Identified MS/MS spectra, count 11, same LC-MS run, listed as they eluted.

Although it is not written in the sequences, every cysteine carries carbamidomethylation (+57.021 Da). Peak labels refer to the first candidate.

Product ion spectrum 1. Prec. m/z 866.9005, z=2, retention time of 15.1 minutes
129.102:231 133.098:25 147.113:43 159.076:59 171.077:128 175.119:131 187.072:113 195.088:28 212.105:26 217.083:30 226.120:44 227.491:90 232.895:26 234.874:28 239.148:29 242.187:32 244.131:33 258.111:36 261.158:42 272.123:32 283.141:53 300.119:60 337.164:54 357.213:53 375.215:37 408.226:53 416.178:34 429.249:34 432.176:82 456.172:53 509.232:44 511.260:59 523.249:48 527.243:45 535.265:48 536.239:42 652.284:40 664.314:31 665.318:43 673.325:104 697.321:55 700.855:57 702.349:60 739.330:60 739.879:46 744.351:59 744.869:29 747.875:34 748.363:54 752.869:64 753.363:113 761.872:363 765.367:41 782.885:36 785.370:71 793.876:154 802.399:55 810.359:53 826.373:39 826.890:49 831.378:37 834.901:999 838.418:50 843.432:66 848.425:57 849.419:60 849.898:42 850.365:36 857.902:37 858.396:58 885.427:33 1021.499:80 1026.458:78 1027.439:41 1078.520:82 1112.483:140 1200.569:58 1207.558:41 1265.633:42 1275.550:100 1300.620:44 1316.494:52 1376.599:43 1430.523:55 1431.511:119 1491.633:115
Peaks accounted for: [(129.102, "y1-18"), (147.113, "y1"), (242.187, "b2"), (244.131, "y2-17"), (261.158, "y2"), (357.213, "b3"), (408.226, "y3"), (523.249, "y4"), (652.284, "y5"), (739.330, "y6"), (748.363, "b7-17"), (765.367, "b7"), (810.359, "y14^2"), (848.425, "b8-18"), (850.365, "y7-17"), (857.902, "precursor-18^2"), (858.396, "precursor-17^2"), (1112.483, "y10"), (1275.550, "y11"), (1376.599, "y12"), (1491.633, "y13")]
Best match: IKDTYGSTQSEDFNK [0.99]
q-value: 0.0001

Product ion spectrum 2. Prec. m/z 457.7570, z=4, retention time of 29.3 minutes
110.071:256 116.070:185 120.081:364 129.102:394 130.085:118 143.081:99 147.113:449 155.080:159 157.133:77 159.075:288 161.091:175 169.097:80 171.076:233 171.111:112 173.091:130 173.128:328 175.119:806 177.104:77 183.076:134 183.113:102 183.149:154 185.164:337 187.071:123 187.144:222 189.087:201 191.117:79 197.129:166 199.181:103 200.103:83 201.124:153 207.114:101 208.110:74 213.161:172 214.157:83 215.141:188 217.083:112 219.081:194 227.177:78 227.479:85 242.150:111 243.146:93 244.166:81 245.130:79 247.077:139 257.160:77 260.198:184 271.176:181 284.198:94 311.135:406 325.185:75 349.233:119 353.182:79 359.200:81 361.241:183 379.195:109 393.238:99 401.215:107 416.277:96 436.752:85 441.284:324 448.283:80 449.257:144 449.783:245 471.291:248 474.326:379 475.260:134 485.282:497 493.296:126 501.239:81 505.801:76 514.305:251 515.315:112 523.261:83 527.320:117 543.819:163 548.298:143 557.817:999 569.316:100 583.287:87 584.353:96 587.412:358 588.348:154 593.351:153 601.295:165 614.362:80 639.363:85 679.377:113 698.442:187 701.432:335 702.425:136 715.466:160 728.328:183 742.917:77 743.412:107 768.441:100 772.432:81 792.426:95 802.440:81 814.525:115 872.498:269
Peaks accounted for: [(175.119, "y1"), (393.238, "y6^2"), (449.783, "y7^2"), (514.305, "y8^2"), (557.817, "y9^2"), (583.287, "b5-18"), (601.295, "b5"), (614.362, "y10^2"), (742.917, "y12^2"), (743.412, "y12^2 13C"), (768.441, "y6-17")]
Best match: NTKQEISEINRVIQR [0.99]
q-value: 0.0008

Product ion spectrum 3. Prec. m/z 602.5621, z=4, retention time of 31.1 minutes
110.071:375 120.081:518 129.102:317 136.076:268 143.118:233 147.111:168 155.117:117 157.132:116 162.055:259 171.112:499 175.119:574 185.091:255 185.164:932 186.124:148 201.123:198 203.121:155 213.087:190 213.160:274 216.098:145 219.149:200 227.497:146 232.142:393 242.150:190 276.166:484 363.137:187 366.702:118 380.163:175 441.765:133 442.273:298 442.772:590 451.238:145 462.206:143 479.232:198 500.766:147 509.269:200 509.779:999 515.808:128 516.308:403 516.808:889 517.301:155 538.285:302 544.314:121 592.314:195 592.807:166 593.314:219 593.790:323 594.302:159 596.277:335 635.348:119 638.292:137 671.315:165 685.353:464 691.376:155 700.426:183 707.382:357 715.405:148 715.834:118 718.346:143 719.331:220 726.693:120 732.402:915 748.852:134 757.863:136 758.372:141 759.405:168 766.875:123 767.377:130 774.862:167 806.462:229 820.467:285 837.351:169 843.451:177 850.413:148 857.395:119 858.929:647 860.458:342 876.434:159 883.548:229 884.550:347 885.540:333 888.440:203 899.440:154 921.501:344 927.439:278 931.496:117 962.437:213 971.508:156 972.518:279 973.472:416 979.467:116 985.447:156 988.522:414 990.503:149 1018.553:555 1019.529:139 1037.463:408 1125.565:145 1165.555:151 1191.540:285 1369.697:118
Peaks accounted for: [(110.071, "imm H"), (120.081, "imm F"), (136.076, "imm Y"), (175.119, "y1"), (185.164, "a2"), (213.160, "b2"), (366.702, "y6^2"), (380.163, "internal QNH"), (479.232, "internal VQNH"), (592.314, "b5"), (635.348, "y5"), (685.353, "y11^2"), (691.376, "b6"), (732.402, "y6"), (758.372, "y12-17^2"), (766.875, "y12^2"), (767.377, "y12^2 13C"), (843.451, "y7-17"), (850.413, "y14-17^2"), (858.929, "y14^2"), (860.458, "y7"), (899.440, "y15-18^2"), (971.508, "y8-17"), (988.522, "y8"), (1125.565, "y9"), (1369.697, "y11")]
Best match: LVQNHVPSYPFHQQPPTYVR [0.99]
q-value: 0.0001

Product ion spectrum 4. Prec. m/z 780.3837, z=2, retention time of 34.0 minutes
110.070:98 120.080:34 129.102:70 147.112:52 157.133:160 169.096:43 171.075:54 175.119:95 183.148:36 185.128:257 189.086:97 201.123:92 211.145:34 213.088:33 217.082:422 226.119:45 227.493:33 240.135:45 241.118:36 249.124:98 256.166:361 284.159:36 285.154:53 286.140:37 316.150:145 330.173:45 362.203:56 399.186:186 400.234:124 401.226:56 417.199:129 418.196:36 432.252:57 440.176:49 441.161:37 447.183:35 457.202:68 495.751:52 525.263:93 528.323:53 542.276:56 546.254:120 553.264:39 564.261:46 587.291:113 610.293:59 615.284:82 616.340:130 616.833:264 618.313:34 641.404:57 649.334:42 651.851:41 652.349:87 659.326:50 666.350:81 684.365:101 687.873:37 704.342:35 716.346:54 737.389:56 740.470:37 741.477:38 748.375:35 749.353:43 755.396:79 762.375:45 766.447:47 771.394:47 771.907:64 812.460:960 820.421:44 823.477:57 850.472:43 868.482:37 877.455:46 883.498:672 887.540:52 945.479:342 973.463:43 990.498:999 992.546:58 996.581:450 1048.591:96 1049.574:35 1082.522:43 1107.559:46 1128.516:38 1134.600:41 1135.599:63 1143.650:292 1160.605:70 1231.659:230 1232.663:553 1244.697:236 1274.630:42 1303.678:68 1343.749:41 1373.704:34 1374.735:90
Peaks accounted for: [(110.070, "imm H"), (175.119, "y1"), (432.252, "y4"), (587.291, "a6"), (615.284, "b6"), (618.313, "y6"), (716.346, "y14-17^2"), (749.353, "y7"), (771.394, "precursor-18^2"), (945.479, "y9"), (1082.522, "y10"), (1128.516, "b11")]
Best match: [Gln->pyro-Glu]-QPTPAHPVMADLSGR [0.90]
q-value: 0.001
Apparently also in the isolation window: SEVTFLAPVTRPDK (2+, m/z 780.43): y1 147.112, b2 217.082, b3 316.150, b5 564.261, y5 616.340, y7 812.460, y8 883.498, y9 996.581, y11 1244.697, y12 1343.749

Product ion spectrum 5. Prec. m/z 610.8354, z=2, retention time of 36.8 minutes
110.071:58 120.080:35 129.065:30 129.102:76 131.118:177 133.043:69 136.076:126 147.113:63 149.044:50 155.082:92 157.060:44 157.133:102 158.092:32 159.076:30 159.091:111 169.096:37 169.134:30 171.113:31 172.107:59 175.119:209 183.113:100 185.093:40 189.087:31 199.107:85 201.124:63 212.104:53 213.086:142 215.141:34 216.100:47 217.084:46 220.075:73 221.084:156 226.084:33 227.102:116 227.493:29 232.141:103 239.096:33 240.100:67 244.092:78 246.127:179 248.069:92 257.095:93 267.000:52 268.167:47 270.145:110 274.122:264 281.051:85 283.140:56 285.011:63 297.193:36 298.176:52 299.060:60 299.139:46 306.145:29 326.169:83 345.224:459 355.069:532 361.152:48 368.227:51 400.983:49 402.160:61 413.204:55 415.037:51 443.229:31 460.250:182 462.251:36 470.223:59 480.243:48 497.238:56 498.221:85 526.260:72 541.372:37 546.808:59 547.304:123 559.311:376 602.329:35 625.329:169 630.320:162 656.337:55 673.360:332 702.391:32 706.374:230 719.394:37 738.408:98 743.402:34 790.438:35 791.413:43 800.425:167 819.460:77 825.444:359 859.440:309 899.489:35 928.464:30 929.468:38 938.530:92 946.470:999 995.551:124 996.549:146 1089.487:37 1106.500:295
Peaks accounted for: [(129.065, "b2"), (136.076, "imm Y"), (158.092, "y1-17"), (175.119, "y1"), (283.140, "b4"), (526.260, "y4"), (546.808, "y10^2"), (625.329, "y5"), (738.408, "y6"), (825.444, "y7"), (938.530, "y8"), (995.551, "y9"), (996.549, "y9 13C")]
Best match: AGPGLSIVSYTR [0.90]
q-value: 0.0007
Apparently also in the isolation window: ICSWNVDGLR (2+, m/z 610.30): b2 274.122, y3 345.224, b3 361.152, y4 460.250, y6 673.360, y7 859.440, y8 946.470, y9 1106.500

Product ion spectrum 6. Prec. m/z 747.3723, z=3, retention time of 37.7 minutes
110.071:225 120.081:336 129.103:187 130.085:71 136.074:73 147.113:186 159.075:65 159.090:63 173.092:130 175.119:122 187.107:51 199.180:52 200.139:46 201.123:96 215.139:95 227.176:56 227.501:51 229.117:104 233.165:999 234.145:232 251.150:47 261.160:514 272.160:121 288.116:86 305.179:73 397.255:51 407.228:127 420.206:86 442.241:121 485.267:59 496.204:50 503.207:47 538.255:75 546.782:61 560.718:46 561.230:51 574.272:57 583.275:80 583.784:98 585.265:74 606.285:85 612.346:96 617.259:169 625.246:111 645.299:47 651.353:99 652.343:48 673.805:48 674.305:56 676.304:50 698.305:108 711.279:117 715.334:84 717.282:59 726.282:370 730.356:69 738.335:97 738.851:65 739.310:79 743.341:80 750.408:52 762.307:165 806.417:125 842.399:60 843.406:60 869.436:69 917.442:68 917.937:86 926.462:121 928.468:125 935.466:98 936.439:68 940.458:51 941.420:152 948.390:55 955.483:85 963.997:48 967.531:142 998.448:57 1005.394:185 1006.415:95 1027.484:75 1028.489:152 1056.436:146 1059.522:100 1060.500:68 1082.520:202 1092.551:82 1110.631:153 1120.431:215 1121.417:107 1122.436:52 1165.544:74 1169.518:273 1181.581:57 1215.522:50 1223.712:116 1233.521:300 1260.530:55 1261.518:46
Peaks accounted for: [(120.081, "imm F"), (129.103, "y1-18"), (130.085, "y1-17"), (136.074, "imm Y"), (147.113, "y1"), (200.139, "b2"), (407.228, "y3"), (485.267, "b5"), (806.417, "y7"), (917.442, "b18^2"), (917.937, "b18^2 13C"), (928.468, "b10"), (935.466, "y8"), (1059.522, "b11"), (1082.520, "y9"), (1181.581, "y10")]
Best match: KADAVTLDGGMVFEAGRDPYK [0.90]
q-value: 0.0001

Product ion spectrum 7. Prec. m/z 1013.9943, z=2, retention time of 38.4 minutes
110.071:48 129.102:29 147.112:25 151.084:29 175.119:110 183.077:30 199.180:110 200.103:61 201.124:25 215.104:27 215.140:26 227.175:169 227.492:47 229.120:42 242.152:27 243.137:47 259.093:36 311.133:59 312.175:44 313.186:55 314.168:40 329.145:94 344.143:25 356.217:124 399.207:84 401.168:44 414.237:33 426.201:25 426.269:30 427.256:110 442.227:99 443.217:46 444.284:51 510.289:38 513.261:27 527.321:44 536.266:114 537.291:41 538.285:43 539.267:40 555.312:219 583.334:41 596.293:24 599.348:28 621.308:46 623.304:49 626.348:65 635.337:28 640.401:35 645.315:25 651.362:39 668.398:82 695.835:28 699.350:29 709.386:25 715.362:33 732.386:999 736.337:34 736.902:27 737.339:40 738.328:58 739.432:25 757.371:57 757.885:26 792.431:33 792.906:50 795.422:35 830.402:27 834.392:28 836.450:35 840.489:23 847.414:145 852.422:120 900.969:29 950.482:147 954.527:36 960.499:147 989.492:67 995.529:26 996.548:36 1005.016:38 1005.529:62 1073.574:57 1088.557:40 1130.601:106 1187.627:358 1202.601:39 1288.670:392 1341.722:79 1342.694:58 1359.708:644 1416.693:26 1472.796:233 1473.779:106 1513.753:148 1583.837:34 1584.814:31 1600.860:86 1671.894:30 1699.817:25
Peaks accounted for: [(110.071, "imm H"), (129.102, "y1-18"), (147.112, "y1"), (215.104, "b2"), (443.217, "b4"), (536.266, "y9-17^2"), (583.334, "y4"), (757.371, "y13^2"), (792.906, "y14^2"), (795.422, "y6"), (852.422, "y7"), (989.492, "y8"), (1005.016, "precursor-18^2"), (1088.557, "y9"), (1202.601, "y10"), (1416.693, "y12"), (1513.753, "y13"), (1584.814, "y14"), (1699.817, "y15")]
Best match: VDIDAPDVNVHGPDWHLK [0.90]
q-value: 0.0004

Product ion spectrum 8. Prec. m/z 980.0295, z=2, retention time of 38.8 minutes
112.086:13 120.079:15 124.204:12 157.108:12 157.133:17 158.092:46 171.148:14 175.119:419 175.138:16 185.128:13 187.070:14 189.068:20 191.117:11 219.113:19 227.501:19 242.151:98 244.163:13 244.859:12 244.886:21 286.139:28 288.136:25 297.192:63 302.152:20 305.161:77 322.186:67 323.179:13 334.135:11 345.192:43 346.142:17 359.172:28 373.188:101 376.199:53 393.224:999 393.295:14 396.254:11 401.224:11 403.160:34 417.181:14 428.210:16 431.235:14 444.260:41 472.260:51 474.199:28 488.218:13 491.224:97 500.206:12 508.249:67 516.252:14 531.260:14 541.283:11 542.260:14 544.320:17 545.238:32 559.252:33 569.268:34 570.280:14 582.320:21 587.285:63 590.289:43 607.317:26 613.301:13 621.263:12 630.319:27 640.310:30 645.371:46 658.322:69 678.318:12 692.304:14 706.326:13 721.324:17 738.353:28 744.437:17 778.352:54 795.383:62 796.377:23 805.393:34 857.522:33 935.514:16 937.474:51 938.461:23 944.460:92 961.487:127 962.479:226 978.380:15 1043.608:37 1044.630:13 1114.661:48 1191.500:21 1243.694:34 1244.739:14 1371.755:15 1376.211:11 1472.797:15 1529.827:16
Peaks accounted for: [(112.086, "imm R-17"), (157.108, "y1-18"), (158.092, "y1-17"), (171.148, "a2"), (175.119, "y1"), (431.235, "y3"), (544.320, "y4"), (570.280, "b7-18"), (645.371, "y5"), (744.437, "y6"), (857.522, "y7"), (1043.608, "y9"), (1114.661, "y10"), (1243.694, "y11"), (1371.755, "y12"), (1472.797, "y13"), (1529.827, "y14")]
Best match: VVSGSGTQEASVLVTIQQR [0.99]
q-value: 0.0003

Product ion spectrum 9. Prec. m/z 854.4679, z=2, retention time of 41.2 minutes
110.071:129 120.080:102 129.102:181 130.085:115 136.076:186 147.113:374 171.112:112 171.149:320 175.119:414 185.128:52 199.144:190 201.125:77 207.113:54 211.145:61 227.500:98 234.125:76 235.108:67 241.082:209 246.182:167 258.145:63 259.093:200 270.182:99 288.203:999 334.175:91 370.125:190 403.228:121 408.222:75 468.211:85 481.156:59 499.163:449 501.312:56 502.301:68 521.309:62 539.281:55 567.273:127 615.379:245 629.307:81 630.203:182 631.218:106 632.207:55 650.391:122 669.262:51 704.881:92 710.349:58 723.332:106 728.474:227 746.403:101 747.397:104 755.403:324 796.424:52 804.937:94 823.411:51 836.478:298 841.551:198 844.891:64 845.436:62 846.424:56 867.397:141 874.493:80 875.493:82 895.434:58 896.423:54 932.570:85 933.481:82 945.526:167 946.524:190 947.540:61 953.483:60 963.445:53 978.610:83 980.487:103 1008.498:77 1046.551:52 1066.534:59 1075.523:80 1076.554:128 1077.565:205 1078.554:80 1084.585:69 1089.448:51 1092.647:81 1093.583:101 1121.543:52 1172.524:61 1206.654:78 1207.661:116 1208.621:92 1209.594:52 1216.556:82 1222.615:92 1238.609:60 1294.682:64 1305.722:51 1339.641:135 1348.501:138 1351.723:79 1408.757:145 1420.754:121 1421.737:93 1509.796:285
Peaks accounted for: [(110.071, "imm H"), (171.149, "a2"), (175.119, "y1"), (199.144, "b2"), (201.125, "internal VT"), (258.145, "internal VTG"), (288.203, "y2"), (403.228, "y3"), (502.301, "y4"), (615.379, "y5"), (704.881, "y13^2"), (728.474, "y6"), (746.403, "y14-18^2"), (755.403, "y14^2"), (796.424, "y15-17^2"), (804.937, "y15^2"), (841.551, "y7"), (867.397, "b9"), (963.445, "b10-17"), (978.610, "y8"), (980.487, "b10"), (1076.554, "b11-17"), (1092.647, "y9"), (1093.583, "b11"), (1206.654, "b12"), (1207.661, "y10"), (1305.722, "b13"), (1351.723, "y12"), (1408.757, "y13"), (1420.754, "b14"), (1509.796, "y14")]
Best match: VVTGGSDNHLILVDLR [0.99]
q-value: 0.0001

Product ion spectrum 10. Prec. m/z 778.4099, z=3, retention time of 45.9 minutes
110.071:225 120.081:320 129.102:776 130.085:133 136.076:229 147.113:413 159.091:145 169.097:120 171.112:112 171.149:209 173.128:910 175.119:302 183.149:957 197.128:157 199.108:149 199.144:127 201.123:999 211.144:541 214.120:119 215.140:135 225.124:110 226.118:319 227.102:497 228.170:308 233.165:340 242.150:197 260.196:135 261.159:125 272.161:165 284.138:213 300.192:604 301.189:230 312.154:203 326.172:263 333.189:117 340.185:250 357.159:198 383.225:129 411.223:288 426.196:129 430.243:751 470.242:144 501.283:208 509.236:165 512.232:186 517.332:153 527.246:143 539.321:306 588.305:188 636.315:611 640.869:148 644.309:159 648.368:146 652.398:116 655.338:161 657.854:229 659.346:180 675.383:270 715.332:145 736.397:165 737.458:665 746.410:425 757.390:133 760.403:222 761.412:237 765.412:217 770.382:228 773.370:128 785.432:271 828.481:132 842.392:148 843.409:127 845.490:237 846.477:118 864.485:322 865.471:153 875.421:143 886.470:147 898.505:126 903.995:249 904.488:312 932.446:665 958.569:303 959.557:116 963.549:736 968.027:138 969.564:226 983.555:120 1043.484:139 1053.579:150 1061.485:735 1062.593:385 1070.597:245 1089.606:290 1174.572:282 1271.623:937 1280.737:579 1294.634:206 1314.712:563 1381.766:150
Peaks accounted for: [(129.102, "y1-18"), (130.085, "y1-17"), (147.113, "y1"), (159.091, "imm W"), (171.149, "a2"), (199.144, "b2"), (312.154, "internal PVD"), (326.172, "internal VPE"), (333.189, "y2"), (340.185, "internal PLE"), (411.223, "internal PVDV"), (430.243, "y3"), (501.283, "y4"), (512.232, "internal PLEGD"), (588.305, "y5"), (636.315, "y12^2"), (659.346, "y6"), (737.458, "b7"), (760.403, "y7"), (875.421, "y8"), (932.446, "y9"), (963.549, "b9"), (1043.484, "y10-18"), (1061.485, "y10"), (1174.572, "y11"), (1271.623, "y12")]
Best match: VVKPVDVPEVPLEGDTASAPWK [0.90]
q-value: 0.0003

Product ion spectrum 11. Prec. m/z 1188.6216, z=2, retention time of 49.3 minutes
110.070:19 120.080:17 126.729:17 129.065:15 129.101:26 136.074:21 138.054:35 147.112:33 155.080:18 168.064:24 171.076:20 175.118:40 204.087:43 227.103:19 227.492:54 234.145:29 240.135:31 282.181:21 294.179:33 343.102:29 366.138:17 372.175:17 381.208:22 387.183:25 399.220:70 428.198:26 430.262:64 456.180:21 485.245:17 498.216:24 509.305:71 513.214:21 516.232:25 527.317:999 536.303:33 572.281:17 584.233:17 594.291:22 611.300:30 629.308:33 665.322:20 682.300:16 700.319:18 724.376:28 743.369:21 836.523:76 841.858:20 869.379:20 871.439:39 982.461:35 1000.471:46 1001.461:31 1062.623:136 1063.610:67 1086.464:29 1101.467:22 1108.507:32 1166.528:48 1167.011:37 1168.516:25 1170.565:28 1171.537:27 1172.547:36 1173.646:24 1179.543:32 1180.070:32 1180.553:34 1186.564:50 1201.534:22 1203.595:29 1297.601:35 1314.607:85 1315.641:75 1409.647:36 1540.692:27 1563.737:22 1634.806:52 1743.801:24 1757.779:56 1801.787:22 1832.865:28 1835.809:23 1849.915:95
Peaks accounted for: [(129.101, "y1-18"), (147.112, "y1"), (227.103, "internal PE"), (234.145, "y2"), (240.135, "b2-18"), (294.179, "internal VPP"), (372.175, "internal EEL"), (387.183, "b3"), (430.262, "y4"), (498.216, "b4-18"), (509.305, "y5-18"), (516.232, "b4"), (527.317, "y5"), (536.303, "internal PEPLV"), (611.300, "b5-18"), (629.308, "b5"), (724.376, "b6-18"), (836.523, "y8"), (871.439, "b7"), (982.461, "b8-18"), (1000.471, "b8"), (1062.623, "y10"), (1173.646, "y11-17"), (1186.564, "b9"), (1297.601, "b10-17"), (1314.607, "b10"), (1540.692, "b12"), (1832.865, "b15-17"), (1849.915, "b15")]
Best match: EKEELIEEWQPEPLVPPVSK [0.99]
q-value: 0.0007

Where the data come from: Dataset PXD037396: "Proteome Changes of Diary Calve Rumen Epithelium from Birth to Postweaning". The sample was sourced from Bos taurus. The sample: strain: Holstein; material: rumen epithelium. The protease used was trypsin. MS2 spectra: HCD, acquired on Q Exactive HF.